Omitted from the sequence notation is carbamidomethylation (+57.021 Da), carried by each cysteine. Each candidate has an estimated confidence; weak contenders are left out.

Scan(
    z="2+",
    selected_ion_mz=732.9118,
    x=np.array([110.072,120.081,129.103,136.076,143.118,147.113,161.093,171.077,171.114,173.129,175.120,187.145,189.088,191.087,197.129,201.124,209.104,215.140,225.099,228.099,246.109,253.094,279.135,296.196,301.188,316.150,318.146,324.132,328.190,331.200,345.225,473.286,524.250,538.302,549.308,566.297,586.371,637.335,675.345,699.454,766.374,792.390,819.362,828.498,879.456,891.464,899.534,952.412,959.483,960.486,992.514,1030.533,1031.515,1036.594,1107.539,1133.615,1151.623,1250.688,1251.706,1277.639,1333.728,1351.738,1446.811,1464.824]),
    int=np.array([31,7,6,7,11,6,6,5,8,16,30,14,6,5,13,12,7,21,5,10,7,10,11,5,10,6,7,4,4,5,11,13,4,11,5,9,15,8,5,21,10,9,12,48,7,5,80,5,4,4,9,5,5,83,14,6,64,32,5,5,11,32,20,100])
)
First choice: ITVDHAELIQGLR [99%]
Mods: none
Chemical formula: C64H109N19O20
Cleavages seen: 11 of 12
Organism: Streptomyces rimosus
Residues whose order the peaks leave open: G11-L12
What each peak is: 110.072 H immonium, 143.118 int(GL-CO), 171.114 int(GL), 173.129 int(TV-CO), 175.120 y1, 187.145 a2, 197.129 b2-H2O, 201.124 int(TV), 209.104 int(HA), 215.140 b2, 225.099 int(DH-CO), 253.094 int(DH), 296.196 b3-H2O, 316.150 int(TVD), 324.132 int(DHA), 345.225 y3, 473.286 y4, 538.302 a5, 566.297 b5, 586.371 y5, 637.335 b6, 699.454 y6, 766.374 b7, 828.498 y7, 879.456 b8, 899.534 y8, 1036.594 y9, 1133.615 y10-H2O, 1151.623 y10, 1250.688 y11, 1333.728 y12-H2O, 1351.738 y12, 1464.824 precursor

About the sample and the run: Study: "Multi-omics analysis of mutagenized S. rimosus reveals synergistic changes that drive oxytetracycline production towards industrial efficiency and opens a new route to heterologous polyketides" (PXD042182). Sample source (organism): Streptomyces rimosus subsp. rimosus. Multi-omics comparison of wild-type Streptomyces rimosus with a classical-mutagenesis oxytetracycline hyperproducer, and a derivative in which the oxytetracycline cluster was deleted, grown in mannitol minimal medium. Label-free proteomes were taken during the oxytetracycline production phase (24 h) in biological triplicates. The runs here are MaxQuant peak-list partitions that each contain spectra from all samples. Conditions of this sample: material: cells. Cleavage enzyme: trypsin. The spectra were recorded on Q Exactive HF. The software merged each recognised isotope cluster into one peak at charge 1.